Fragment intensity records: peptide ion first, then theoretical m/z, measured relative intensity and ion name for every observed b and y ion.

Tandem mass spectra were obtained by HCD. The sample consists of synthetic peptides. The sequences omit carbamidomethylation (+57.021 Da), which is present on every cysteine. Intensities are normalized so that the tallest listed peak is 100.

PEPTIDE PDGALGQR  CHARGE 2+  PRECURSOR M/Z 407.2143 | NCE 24
> 544.320 [100] <y5>
> 473.283 [95] <y4>
> 270.108 [74] <b3>
> 360.199 [38] <y3>
> 341.146 [26] <b4>
> 213.087 [13] <b2>
> 716.369 [10] <y7>
> 454.230 [8] <b5>
> 175.119 [3] <y1>

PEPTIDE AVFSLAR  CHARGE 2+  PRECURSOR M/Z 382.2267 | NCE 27
> 593.341 [100] <y5>
> 446.272 [33] <y4>
> 171.113 [17] <b2>
> 359.240 [10] <y3>
> 175.119 [6] <y1>
> 297.174 [3] <y5++>
> 246.156 [3] <y2>
> 692.409 [1] <y6>
> 318.181 [1] <b3>
> 346.708 [1] <y6++>

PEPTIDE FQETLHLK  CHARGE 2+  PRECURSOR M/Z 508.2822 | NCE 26
> 740.430 [100] <y6>
> 276.134 [49] <b2>
> 611.388 [22] <y5>
> 434.748 [13] <y7++>
> 397.256 [10] <y3>
> 868.489 [10] <y7>
> 260.197 [9] <y2>
> 147.113 [7] <y1>
> 405.177 [7] <b3>
> 510.340 [6] <y4>
> 756.367 [5] <b6>
> 506.225 [2] <b4>
> 378.687 [1] <b6++>
> 619.309 [1] <b5>
> 370.719 [1] <y6++>

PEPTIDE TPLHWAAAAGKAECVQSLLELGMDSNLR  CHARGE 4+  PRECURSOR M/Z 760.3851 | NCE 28
> 792.367 [100] <y7>
> 905.451 [29] <y8>
> 735.345 [26] <y6>
> 604.305 [23] <y5>
> 1034.494 [22] <y9>
> 489.278 [21] <y4>
> 946.478 [21] <b18++>
> 889.936 [20] <b17++>
> 782.390 [16] <b15++>
> 1067.541 [15] <b20++>
> 846.420 [12] <b16++>
> 1003.020 [12] <b19++>
> 947.478 [11] <y26+++>
> 732.856 [11] <b14++>
> 593.626 [11] <b17+++>
> 175.119 [11] <y1>
> 848.441 [11] <b8>
> 919.478 [10] <b9>
> 1147.578 [9] <y10>
> 777.404 [6] <b7>
> 652.841 [4] <b13++>
> 706.367 [4] <b6>
> 402.246 [4] <y3>
> 449.251 [4] <b4>
> 754.712 [4] <y21+++>
> 288.203 [4] <y2>
> 967.969 [4] <y17++>
> 453.229 [3] <y8++>
> 460.243 [3] <b9++>
> 635.330 [3] <b5>
> 976.500 [3] <b10>
> 564.616 [3] <b16+++>
> 389.206 [3] <b7++>
> 955.474 [3] <b27+++>
> 488.907 [2] <b14+++>
> 424.724 [2] <b8++>
> 778.391 [2] <y22+++>
> 688.347 [2] <y18+++>
> 1104.595 [2] <b11>
> 1260.662 [2] <y11>
> 199.108 [2] <b2>

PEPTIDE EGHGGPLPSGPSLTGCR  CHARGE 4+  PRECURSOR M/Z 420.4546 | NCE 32
> 438.173 [100] <b5>
> 648.310 [77] <b7>
> 392.171 [53] <y3>
> 535.226 [52] <b6>
> 268.117 [34] <b6++>
> 493.219 [28] <y4>
> 847.409 [22] <y8>
> 175.119 [21] <y1>
> 693.335 [21] <y6>
> 934.441 [20] <y9>
> 324.130 [17] <b3>
> 335.150 [14] <y2>
> 381.152 [14] <b4>
> 516.251 [12] <y10++>
> 790.388 [10] <y7>
> 606.303 [10] <y5>
> 621.319 [10] <y12++>
> 498.249 [9] <y15+++>
> 395.697 [6] <y7++>

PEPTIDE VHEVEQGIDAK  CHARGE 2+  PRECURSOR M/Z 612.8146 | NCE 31
> 563.280 [100] <y10++>
> 988.495 [86] <y9>
> 237.135 [82] <b2>
> 366.177 [37] <b3>
> 218.150 [32] <y2>
> 147.113 [29] <y1>
> 859.452 [27] <y8>
> 503.282 [19] <y5>
> 760.384 [17] <y7>
> 594.288 [13] <b5>
> 1007.479 [12] <b9>
> 333.177 [12] <y3>
> 465.246 [6] <b4>
> 631.341 [6] <y6>
> 722.347 [6] <b6>
> 1078.516 [5] <b10>
> 892.452 [5] <b8>